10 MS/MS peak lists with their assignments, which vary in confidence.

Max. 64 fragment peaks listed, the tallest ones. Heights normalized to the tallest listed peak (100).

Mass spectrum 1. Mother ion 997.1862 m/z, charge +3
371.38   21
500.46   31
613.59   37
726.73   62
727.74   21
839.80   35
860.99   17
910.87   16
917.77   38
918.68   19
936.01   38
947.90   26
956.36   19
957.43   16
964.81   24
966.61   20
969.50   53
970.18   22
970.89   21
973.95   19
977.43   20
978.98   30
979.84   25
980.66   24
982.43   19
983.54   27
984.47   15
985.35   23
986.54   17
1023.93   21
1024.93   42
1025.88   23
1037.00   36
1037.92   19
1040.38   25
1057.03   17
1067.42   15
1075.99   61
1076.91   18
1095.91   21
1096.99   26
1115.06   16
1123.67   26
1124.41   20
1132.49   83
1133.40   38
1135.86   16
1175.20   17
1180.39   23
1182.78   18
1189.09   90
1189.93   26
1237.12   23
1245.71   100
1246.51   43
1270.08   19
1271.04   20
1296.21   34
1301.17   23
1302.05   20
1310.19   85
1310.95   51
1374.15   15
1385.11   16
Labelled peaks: y3 at 371.38; y4 at 500.46; y5 at 613.59; y6 at 726.73; y7 at 839.80; y8 at 910.87; y9 at 1024.93; y10 at 1095.91; y11 at 1182.78; y12 at 1270.08; y13 at 1385.11; y19^2 at 1037.00; y27^3 at 973.95; b9 at 917.77; b21^2 at 1075.99; b23^2 at 1189.09; b24^2 at 1245.71; b25^2 at 1310.19; b21-H2O^2 at 1067.42; b23-H2O^2 at 1180.39; y6 iso1 at 727.74; b9 iso1 at 918.68; y9 iso1 at 1025.88
Candidate peptides:
  AIPDHQAALSPLQ(+0.98)DFDSSANAIILEPVR	favoured
  AIPDHQ(+0.98)AALSPLQDFDSSANAIILEPVR	outside chance
Measured neutral mass: 2988.537 Da

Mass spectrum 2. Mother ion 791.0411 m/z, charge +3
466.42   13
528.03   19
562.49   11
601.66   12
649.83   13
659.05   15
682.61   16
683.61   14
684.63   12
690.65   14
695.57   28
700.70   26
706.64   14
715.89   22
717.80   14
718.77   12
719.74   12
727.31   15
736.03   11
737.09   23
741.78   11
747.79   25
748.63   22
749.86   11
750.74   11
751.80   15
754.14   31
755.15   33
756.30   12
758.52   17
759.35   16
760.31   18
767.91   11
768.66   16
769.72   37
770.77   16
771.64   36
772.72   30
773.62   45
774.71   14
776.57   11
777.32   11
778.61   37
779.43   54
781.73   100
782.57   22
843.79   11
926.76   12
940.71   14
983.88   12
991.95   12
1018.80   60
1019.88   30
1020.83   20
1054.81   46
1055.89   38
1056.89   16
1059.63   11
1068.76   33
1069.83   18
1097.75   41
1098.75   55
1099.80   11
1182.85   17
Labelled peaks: y6 at 700.70; y7 at 771.64; y10 at 1054.81; y11^2 at 601.66; b12^2 at 659.05; b7-NH3 at 776.57; b8 or y9-NH3 at 940.71; b10 or b21^2 at 1098.75; y10 iso1 at 1055.89
Candidate peptides:
  VDKSDTFFGTAM(+15.99)PSVAFTGGYR via the M+1 peak	outside chance
Measured neutral mass: 2370.101 Da (M+1 peak)

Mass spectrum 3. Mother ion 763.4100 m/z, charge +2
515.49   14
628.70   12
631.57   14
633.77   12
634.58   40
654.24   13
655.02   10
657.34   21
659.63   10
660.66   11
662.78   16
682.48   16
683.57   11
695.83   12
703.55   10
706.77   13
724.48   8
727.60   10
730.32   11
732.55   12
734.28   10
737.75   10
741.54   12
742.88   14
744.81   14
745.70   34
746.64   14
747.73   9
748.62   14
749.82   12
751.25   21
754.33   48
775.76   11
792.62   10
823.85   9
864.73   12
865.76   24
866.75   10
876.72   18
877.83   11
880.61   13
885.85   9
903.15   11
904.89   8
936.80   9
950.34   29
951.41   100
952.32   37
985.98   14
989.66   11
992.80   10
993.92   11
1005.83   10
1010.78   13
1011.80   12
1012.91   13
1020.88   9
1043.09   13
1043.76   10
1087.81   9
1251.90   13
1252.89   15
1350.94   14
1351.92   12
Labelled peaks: y4 at 515.49; y5 at 628.70; y6 at 775.76; y7 at 876.72; y8 at 1005.83; y11^2 at 654.24; y12^2 at 727.60; b9 at 1010.78; b11 at 1251.90; b12 at 1350.94; b6-H2O at 631.57; b7-H2O at 732.55; prec-H2O^2 at 754.33; y7 iso1 at 877.83; b12 iso1 at 1351.92
Candidate peptides:
  AFEATETFLQLVR via the M+1 peak	secure
Modified residues: none
Measured neutral mass: 1524.805 Da (M+1 peak)
Order not fixed by the main ion series: E3-T5, Q10-L11

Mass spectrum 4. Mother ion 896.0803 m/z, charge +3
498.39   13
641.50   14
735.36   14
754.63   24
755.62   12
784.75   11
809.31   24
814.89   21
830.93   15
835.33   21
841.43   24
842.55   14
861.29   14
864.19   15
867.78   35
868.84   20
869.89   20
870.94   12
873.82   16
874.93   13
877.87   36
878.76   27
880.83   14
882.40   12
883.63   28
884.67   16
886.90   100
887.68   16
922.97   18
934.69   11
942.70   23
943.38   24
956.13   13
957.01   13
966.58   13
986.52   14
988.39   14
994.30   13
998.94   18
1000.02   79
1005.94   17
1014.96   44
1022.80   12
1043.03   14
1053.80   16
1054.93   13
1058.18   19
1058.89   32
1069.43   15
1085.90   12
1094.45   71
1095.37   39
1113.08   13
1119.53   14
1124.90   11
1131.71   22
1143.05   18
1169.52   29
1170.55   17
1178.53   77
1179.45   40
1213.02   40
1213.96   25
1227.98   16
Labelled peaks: y5 at 641.50; y6 at 754.63; y7 at 867.78; y8 at 1053.80; y9 at 1124.90; y17^2 at 988.39; y19^2 at 1094.45; y21^2 at 1178.53; b5 at 498.39; b8 at 841.43; b19^2 at 1022.80; y6 iso1 at 755.62; b8 iso1 at 842.55; y7 iso1 at 868.84; y8 iso1 at 1054.93
Candidate peptides:
  TDIPAPDMGTNAQTM(+15.99)AWILDEYSK via the M+2 peak	outside chance
  TDIPAPDM(+15.99)GTN(+0.98)AQTMAWILDEYSK via the M+1 peak	outside chance
  TDIPAPDM(+15.99)GTNAQ(+0.98)TMAWILDEYSK via the M+1 peak	outside chance
Measured neutral mass: 2685.219 Da (M+2 peak)

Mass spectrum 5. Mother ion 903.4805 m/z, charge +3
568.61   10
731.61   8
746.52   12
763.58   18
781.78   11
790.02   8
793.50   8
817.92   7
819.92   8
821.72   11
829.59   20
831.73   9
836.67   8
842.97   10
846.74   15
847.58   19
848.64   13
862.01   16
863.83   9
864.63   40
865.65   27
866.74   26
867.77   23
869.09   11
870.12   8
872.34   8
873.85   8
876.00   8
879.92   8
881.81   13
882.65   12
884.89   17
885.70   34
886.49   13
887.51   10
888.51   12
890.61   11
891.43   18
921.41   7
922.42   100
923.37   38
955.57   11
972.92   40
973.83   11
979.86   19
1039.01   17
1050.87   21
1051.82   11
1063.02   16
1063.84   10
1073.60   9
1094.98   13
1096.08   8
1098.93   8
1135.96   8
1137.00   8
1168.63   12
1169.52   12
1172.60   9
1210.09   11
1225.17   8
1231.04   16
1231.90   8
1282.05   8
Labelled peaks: y8 at 866.74; y9 at 979.86; y10 at 1050.87; y15^2 at 731.61; y20^2 at 972.92; y21^2 at 1039.01; b7 at 763.58; b8 at 864.63; b17^2 at 829.59; b7-NH3 at 746.52; b8-NH3 at 847.58; a8 at 836.67; b8 iso1 at 865.65; y10 iso1 at 1051.82
Candidate peptides:
  NSAVFLMTPPSTGPAN(+0.98)AAISTLYAALK via the M+1 peak	favoured
Measured neutral mass: 2707.420 Da (M+1 peak)

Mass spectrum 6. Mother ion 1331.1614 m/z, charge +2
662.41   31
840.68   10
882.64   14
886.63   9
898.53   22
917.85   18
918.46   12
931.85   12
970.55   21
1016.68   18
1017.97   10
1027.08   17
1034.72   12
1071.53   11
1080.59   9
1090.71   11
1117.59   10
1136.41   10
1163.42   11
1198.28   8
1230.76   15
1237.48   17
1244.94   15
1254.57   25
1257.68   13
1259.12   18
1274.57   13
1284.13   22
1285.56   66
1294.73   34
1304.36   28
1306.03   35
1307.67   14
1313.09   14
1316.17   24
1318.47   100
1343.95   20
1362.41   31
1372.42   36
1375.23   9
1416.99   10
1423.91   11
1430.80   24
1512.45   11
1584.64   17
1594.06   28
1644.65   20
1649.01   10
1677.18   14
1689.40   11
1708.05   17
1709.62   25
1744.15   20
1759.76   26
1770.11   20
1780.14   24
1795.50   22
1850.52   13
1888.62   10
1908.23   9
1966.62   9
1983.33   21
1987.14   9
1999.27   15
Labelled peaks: y6 at 662.41; y9 at 917.85; y10 at 1016.68; y12 at 1244.94; y14 at 1430.80; y15 at 1594.06; y16 at 1708.05; b9 at 882.64; b12 at 1230.76; b14 at 1416.99; b17 at 1744.15; b20 at 1999.27
Candidate peptides:
  DPAALETALANYGEEVVAALGSEVDR via the M+1 peak	favoured
Measured neutral mass: 2660.308 Da (M+1 peak)

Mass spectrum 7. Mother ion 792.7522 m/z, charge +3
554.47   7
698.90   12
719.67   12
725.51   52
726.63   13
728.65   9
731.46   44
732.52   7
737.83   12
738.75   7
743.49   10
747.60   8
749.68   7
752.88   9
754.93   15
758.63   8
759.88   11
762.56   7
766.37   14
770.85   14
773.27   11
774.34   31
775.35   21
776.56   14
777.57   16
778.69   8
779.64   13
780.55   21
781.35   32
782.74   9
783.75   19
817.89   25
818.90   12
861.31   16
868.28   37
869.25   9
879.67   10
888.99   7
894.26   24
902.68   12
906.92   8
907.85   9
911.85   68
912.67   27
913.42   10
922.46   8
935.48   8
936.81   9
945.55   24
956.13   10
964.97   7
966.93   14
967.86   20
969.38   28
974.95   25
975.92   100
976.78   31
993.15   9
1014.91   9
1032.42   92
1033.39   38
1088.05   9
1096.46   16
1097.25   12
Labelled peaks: y13^2 at 774.34; y15^2 at 868.28; y16^2 at 911.85; y17^2 at 975.92; y18^2 at 1032.42; y19^3 at 731.46; b5 at 554.47; b13^2 at 725.51
Candidate peptides:
  LAQIQSTSAVYWTLHGEPVFK via the M+1 peak	uncertain
Measured neutral mass: 2375.235 Da (M+1 peak)

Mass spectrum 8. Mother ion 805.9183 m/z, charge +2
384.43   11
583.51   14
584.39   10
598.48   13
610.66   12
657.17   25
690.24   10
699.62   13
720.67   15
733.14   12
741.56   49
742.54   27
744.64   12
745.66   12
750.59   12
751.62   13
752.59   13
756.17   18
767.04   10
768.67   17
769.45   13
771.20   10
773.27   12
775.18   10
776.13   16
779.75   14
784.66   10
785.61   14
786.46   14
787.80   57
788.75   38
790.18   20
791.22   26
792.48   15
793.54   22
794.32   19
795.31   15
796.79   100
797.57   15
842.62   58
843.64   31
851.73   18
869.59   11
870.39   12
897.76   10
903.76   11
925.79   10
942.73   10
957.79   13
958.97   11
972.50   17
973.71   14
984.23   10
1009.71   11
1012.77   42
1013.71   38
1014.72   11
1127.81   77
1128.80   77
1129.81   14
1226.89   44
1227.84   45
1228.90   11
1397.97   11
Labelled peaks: y4 at 583.51; y6 at 741.56; y7 at 842.62; y9 at 1012.77; y10 at 1127.81; y11 at 1226.89; y14^2 at 756.17; b4 at 384.43; b6 at 598.48; b8 at 768.67; b9 at 869.59; b8-H2O at 750.59; b8-NH3 at 751.62; b9-H2O at 851.73; b11-H2O at 1009.71; prec-H2O^2 at 796.79; y6 iso1 at 742.54; y7 iso1 at 843.64
Candidate peptides:
  VNGLVDGLTGTWYSK via the M+1 peak	secure
Modified residues: none
Measured neutral mass: 1609.822 Da (M+1 peak)
Order not fixed by the main ion series: N2-L4, G7-L8, G10-T11, W12-K15

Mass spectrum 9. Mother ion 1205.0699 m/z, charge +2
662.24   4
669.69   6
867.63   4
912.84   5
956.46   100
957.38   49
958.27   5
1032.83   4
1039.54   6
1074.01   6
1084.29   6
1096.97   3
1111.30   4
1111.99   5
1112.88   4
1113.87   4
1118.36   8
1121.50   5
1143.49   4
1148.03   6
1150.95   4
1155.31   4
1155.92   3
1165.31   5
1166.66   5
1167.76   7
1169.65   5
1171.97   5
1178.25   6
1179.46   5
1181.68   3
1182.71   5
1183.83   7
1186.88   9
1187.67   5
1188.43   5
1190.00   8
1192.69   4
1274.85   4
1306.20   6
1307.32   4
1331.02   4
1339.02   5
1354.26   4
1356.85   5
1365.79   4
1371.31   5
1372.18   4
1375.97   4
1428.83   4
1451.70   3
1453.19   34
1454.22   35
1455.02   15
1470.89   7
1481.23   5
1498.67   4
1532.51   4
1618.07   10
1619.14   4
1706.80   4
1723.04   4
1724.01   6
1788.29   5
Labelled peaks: y6 at 669.69; y8 at 912.84; y12 at 1356.85; y13 at 1470.89; y14 at 1618.07; b10 at 1182.71; y14 iso1 at 1619.14
Candidate peptides:
  QW(+31.99)FGAGIFNEDAENEPVNIVK	outside chance
Measured neutral mass: 2408.125 Da

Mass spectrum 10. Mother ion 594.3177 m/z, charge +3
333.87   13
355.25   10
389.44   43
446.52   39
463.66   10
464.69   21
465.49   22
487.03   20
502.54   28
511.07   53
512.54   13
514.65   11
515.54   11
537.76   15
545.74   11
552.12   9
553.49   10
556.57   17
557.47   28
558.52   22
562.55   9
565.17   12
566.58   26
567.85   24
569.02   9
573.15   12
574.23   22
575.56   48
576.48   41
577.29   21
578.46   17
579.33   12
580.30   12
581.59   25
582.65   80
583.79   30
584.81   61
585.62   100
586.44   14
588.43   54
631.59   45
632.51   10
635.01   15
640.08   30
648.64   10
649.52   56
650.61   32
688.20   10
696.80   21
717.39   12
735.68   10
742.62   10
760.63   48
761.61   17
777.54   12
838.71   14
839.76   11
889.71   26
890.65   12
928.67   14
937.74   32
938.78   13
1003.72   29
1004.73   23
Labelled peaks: y3 at 389.44; y4 at 502.54; y5 at 631.59; y6 at 760.63; y7 at 889.71; y8 at 1003.72; y10^2 at 635.01; b4 at 512.54; b5 at 649.52; b6 at 777.54; b7^2 at 446.52; b8^2 at 511.07; b9^2 at 575.56; b10^2 at 640.08; b11^2 at 696.80; y6-H2O at 742.62; y9^2 or b9-H2O^2 at 566.58; prec-H2O^3 at 588.43; y6 iso1 at 761.61; y7 iso1 at 890.65; y8 iso1 at 1004.73
Candidate peptides:
  LRLEHQNEEELLTR via the M+1 peak	secure
Modified residues: none
Measured neutral mass: 1779.931 Da (M+1 peak)
Order not fixed by the main ion series: L1-E4, L12-R14

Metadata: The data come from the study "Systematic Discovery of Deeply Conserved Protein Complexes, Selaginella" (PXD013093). The sample was taken from Selaginella moellendorffii. Protein cleavage by trypsin. Source instrument: Orbitrap Fusion Lumos. Fragment masses are of low resolution, good to about 0.5 m/z.